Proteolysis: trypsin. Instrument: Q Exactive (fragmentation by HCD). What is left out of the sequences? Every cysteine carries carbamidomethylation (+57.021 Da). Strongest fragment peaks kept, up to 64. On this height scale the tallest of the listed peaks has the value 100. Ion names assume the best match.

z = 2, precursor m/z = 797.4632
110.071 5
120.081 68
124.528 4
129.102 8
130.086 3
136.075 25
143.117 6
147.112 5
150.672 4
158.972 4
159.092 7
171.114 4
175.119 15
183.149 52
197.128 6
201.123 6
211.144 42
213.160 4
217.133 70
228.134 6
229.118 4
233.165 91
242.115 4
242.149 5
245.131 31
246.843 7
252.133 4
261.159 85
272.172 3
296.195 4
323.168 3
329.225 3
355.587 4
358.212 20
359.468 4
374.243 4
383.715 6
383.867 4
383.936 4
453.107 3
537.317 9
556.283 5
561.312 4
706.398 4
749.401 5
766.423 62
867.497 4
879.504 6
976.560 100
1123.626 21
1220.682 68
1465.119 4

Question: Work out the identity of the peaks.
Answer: [(175.119, "y1"), (556.283, "y4"), (766.423, "y6"), (383.715, "y6(2+)"), (879.504, "y7"), (976.560, "y8"), (1123.626, "y9"), (1220.682, "y10"), (261.159, "b2"), (374.243, "b3"), (749.401, "y6-NH3"), (233.165, "a2"), (183.149, "LP-CO internal"), (211.144, "LP internal"), (358.212, "FLP internal"), (120.081, "imm F"), (136.075, "imm Y")]

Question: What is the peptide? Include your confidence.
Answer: LFLPFPLPLFAYR (0.99)

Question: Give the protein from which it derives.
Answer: NADH dehydrogenase [ubiquinone] 1 alpha subcomplex subunit 9, mitochondrial (NDUFA9, Q16795), residues 287 to 299.

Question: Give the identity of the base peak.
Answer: m/z: 976.560 | Ion: y8 | Description: the last 8 residues (PLPLFAYR), charge 1+

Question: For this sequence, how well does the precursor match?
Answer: The error is 0.0 ppm relative to the theoretical m/z of 797.4632.